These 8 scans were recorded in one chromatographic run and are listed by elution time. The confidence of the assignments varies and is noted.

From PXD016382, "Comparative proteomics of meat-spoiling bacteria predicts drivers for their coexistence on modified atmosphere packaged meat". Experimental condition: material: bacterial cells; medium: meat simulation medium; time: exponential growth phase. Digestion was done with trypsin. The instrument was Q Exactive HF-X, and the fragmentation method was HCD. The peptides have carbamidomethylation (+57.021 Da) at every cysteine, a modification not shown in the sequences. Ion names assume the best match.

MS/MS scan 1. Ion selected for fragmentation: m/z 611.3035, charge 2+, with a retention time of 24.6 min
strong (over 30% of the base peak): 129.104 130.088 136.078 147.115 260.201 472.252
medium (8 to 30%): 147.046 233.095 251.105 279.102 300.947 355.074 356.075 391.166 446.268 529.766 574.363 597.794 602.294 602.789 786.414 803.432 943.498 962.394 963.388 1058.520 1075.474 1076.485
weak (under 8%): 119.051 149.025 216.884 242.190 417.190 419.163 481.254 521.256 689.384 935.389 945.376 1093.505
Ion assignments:
136.078,imm Y
129.104,y1-H2O
147.115,y1
260.201,y2
130.088,y1-NH3
472.252,y9++
962.394,b9
602.789,prec-NH3++
279.102,b2
251.105,a2
1058.520,y10
529.766,y10++
602.294,prec-H2O++
943.498,y9
446.268,y4
803.432,y7
574.363,y5
1076.485,b10 M+1
1075.474,b10
786.414,y7-NH3
391.166,a4
242.190,y2-H2O
521.256,y10-NH3++
945.376,b9-NH3
689.384,y6
419.163,b4
Ranked matches:
1. YDGT[Dehydrated]NDKGEIK (confidence 75%)
2. YDGT[Dehydrated]NDKGELK (confidence 15%)

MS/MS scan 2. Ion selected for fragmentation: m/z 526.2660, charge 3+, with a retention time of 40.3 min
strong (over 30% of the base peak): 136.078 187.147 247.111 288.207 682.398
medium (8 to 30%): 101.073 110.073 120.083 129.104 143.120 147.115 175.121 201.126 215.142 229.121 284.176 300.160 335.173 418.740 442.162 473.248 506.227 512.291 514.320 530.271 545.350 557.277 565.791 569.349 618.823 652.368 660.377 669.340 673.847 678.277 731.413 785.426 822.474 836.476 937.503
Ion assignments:
785.426,b7
678.277,y6
175.121,y1
569.349,b5
506.227,y4
Ranked matches:
1. RIEGITDLGDESDR with an M+1 precursor (confidence 90%)
Mods: none; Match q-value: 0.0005; Protein match: DNA gyrase subunit A (gyrA, A0AAW9K1X2); Taxon: Carnobacterium maltaromaticum

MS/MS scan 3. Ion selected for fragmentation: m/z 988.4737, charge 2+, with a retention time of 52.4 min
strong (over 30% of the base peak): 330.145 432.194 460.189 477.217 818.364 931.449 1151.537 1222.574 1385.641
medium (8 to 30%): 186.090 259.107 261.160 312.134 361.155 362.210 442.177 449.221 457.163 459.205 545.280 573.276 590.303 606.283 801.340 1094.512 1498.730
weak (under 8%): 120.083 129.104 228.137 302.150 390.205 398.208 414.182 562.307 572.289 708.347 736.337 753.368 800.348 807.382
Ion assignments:
818.364,y7
1151.537,y10
1385.641,y12
477.217,b5
330.145,b4
1222.574,y11
460.189,b5-NH3
931.449,y8
259.107,b3
590.303,b6
573.276,b6-NH3
606.283,y5
1498.730,y13
261.160,y2
449.221,a5
459.205,b5-H2O
1094.512,y9
362.210,y3
801.340,y7-NH3
457.163,int(PDED)
186.090,int(NA)
312.134,b4-H2O
302.150,a4
572.289,b6-H2O
562.307,a6
800.348,y7-H2O
120.083,imm F
736.337,b7-NH3
753.368,b7
129.104,y1-H2O
807.382,b8-NH3
Ranked matches:
1. SGNAFIYAGYLPDEDTNK with an M+1 precursor (confidence 99%)
Mods: none; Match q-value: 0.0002; Protein match: Phage protein (RAK27_12045, A0AAW9K823); Taxon: Carnobacterium maltaromaticum

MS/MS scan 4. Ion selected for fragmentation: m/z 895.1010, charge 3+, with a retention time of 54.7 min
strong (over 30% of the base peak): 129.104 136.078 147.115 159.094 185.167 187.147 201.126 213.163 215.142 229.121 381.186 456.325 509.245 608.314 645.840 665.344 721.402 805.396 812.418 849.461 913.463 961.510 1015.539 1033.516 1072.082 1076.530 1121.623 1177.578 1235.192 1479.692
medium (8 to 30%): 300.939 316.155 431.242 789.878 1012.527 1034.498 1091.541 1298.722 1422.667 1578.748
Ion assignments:
229.121,b2
136.078,imm Y
608.314,y5
381.186,y3
721.402,y6
509.245,y4
201.126,a2
849.461,y7
147.115,y1
159.094,imm W
129.104,y1-H2O
1034.498,y18++
316.155,b3
1012.527,y8
Ranked matches:
1. IDSWLNPYHDVSGDAYQLVQSM[Oxidation]K with an M+1 precursor (confidence 90%)
Mods: oxidation on M22; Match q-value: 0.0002; Protein match: FtsW/RodA/SpoVE family cell cycle protein (RAK27_00470, A0AAW9JTW2); Taxon: Carnobacterium maltaromaticum

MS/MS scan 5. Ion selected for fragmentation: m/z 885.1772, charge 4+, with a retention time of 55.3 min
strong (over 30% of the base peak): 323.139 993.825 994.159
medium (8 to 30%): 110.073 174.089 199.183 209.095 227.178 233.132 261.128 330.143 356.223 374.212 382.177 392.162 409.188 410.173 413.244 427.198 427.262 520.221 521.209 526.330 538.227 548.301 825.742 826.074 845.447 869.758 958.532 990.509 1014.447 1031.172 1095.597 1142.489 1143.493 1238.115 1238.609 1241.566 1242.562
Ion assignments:
994.159,y25+++ M+1
323.139,b3-H2O
993.825,y25+++
1242.562,b11-NH3 M+1
410.173,b4-H2O
826.074,y21+++ M+1
1238.609,y21++ M+1
374.212,int(PYL)
427.198,int(PNSQ)
548.301,y9++
1095.597,y9
990.509,y17++
538.227,b5-H2O
958.532,y8
1241.566,b11-NH3
825.742,y21+++
413.244,int(EVAL)
845.447,y7
1238.115,y21++
330.143,int(NSQ)
110.073,imm H
209.095,b2-H2O
Ranked matches:
1. EPNSQPYLMPTHCPACQSELVHLEEEVALR with an M+3 precursor (confidence 50%)
2. EPNSQ[Deamidated]PYLMPTHCPACQSELVHLEEEVALR with an M+2 precursor (confidence 10%)

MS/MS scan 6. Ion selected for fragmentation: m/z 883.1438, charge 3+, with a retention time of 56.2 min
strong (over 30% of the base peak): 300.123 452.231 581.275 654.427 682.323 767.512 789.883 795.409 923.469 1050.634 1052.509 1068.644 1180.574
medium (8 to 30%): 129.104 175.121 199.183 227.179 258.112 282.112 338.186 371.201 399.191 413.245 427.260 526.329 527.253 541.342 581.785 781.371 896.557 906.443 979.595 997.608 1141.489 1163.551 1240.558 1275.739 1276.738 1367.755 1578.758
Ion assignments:
682.323,y5
1068.644,b10
1052.509,y8
300.123,int(PSD)
795.409,y6
1180.574,y9
923.469,y7
654.427,b6
789.883,y13++
767.512,b7
581.275,y4
452.231,y3
1050.634,b10-H2O
896.557,b8
997.608,b9
527.253,int(PSDVQ)
338.186,y2
199.183,int(LI-CO)
399.191,int(ETAP)
175.121,y1
282.112,int(PSD-H2O)
227.179,int(LI)
1578.758,y13
541.342,b5
781.371,y13-NH3++
413.245,int(ALDL)
258.112,int(QE)
1163.551,y9-NH3
1367.755,b13
581.785,y9-H2O++
979.595,b9-H2O
906.443,y7-NH3
Ranked matches:
1. KALDLIIETAPSDVQEQLTENYR with an M+1 precursor (confidence 99%)
Mods: none; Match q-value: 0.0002; Protein match: Hydroxymethylglutaryl-CoA synthase (RAK27_11100, A0AAW9K688); Taxon: Carnobacterium maltaromaticum

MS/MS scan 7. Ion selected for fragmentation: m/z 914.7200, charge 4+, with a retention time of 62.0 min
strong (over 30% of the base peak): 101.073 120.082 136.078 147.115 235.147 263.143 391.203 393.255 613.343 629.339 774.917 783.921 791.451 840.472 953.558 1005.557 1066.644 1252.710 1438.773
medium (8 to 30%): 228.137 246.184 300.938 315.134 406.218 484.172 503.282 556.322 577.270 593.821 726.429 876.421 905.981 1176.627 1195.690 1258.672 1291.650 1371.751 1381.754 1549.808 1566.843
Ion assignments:
1005.557,y9
101.073,imm Q
120.082,imm F
629.339,b12++
147.115,y1
593.821,b11++
503.282,y9++
1291.650,y12
406.218,y4
1176.627,y11
Ranked matches:
1. SHLLIHN[Deamidated]GELAAFNQSNQQFLDGNPFIELGAMK with an M+1 precursor (confidence 60%)

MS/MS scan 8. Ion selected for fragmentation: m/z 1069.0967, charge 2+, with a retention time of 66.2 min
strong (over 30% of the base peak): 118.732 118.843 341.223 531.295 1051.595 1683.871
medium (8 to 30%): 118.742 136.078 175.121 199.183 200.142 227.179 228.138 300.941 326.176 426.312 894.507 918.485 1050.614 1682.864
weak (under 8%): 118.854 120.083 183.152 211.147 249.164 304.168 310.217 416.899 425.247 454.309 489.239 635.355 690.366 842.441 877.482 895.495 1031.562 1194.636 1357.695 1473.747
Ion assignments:
341.223,b3
1683.871,y14 M+1
1682.864,y14
227.179,b2
426.312,a4
199.183,a2
136.078,imm Y
918.485,y8
326.176,int(PID)
454.309,b4
690.366,y6
1031.562,y9
1194.636,y10
1357.695,y11
489.239,int(PIDY)
Ranked matches:
1. LLNIPIDYYIEVNMQGIK with an M+1 precursor (confidence 90%)
Mods: none; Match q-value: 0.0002; Protein match: LCP family protein (RAK27_08150, A0AAW9K4K3); Taxon: Carnobacterium maltaromaticum